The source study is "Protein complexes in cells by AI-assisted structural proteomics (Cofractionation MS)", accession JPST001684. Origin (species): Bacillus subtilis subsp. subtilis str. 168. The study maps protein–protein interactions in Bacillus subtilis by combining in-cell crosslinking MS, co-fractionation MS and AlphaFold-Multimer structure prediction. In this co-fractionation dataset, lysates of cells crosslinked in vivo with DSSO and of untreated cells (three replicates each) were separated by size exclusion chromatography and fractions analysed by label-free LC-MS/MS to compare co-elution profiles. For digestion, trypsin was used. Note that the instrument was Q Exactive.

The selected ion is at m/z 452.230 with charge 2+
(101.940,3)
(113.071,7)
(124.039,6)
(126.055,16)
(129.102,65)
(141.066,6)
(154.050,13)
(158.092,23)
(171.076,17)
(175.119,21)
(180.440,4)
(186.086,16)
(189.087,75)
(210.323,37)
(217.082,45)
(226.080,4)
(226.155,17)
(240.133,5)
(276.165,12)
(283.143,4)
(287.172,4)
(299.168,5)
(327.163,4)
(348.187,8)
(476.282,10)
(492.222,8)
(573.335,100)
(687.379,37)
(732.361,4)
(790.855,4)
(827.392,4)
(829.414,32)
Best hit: SENPSITR (prob. 0.99)
Modified residues: none; Formula: C36H62N12O15; Monoisotopic mass: 902.4458 Da; Intensity explained: 53%; Measured neutral mass: 902.445 Da; Order not fixed by the main ion series: S1-E2, S5-I6
Peak labels:
y1-17 158.092
y1 175.119
a2 189.087
b2 217.082
y2 276.165
y5^2 287.172
y4 476.282
y5 573.335
y6 687.379